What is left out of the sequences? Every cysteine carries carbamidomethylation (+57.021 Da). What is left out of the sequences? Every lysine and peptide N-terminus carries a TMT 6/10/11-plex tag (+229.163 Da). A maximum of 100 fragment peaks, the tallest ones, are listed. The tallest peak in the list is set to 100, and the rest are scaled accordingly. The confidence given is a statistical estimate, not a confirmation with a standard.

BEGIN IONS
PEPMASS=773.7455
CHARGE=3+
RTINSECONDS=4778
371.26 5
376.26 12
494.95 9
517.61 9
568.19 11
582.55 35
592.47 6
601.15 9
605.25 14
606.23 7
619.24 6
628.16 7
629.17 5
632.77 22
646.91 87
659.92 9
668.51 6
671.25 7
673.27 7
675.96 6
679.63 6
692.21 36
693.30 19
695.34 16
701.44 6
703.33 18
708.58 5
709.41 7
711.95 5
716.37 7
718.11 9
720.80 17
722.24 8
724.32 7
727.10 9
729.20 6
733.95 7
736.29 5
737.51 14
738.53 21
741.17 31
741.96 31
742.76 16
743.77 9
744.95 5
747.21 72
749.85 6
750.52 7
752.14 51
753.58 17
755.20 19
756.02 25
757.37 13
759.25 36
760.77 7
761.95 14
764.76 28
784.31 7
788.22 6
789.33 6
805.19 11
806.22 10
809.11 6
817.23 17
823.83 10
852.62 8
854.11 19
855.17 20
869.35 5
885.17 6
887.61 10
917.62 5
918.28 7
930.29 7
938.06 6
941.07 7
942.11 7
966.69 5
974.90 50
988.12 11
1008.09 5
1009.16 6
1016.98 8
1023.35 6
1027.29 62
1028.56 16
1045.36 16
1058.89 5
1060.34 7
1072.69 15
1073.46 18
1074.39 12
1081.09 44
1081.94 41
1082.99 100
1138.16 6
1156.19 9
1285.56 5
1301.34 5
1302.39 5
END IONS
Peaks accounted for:
371.26: y_3 +PVR
673.27: y_6 +GMN
817.23: y_8 +GS
1027.29: y_10 +PL
1285.56: y_12 +EE
887.61: y_14++ +MK
938.06: y_15++ +T
1016.98: y_17++ +GT
582.55: b_7++
646.91: b_8++ +E
695.34: b_9++ +P
752.14: b_10++ +L
823.83: b_12++ +GS
852.62: b_13++ +G
974.90: b_15++ +MN
1073.46: b_17++ +PV
Likeliest peptide: GGTTMKEEPLGSGMNPVR
Probability correct: 99%
Chemical formula: C92[13C]8H169N25[15N]2O31S2
Calculated monoisotopic mass: 2318.2128 Da
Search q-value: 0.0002
Protein: Transcription factor COE3 (EBF3, Q9H4W6)
Position in protein: 11-28
Stretches of unproven order: G2-T3, M5-K6, G11-S12, M14-N15, P16-V17

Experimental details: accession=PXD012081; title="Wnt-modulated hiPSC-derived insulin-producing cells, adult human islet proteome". Organism: Homo sapiens. Recorded for this sample: run type: fraction series; material: hiPSC-derived pancreatic endocrine cells and adult pancreatic islets (mixed in TMT pool); extract: basic pH reversed-phase peptide fraction. Protease: trypsin. Setup: Orbitrap Fusion, CID. Fragment tolerance: 0.5 m/z.